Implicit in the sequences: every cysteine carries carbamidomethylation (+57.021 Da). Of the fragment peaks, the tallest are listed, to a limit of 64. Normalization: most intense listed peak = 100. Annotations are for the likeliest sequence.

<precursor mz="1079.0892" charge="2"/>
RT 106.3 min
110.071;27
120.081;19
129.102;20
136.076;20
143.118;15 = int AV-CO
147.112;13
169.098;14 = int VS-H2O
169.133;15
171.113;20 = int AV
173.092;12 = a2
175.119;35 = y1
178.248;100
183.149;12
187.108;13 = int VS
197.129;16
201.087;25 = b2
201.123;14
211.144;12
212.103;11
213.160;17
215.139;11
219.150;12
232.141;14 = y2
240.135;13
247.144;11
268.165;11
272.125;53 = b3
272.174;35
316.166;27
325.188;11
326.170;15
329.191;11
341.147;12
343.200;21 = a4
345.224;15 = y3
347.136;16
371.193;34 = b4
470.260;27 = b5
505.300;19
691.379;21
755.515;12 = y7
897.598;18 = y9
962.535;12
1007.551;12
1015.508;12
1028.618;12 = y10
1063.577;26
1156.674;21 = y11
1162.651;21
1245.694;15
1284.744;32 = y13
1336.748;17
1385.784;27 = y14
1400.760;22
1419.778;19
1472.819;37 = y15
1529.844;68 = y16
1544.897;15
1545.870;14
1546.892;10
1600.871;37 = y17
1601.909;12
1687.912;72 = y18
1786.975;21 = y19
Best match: AEAVVSAGSTGAQMAAALLILGR - 99%
Chemical formula: C92H161N27O30S
Mass error: +0.7 ppm
Bond coverage: 16 of 22
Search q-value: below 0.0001
Species: Neomoorella thermoacetica
Stretches of unproven order: A1-E2, G11-A12, A17-I20

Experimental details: This one is from Moorella thermoacetica ATCC 39073. The digestion used trypsin. Spectra were acquired by HCD fragmentation; the instrument was Orbitrap Fusion Lumos.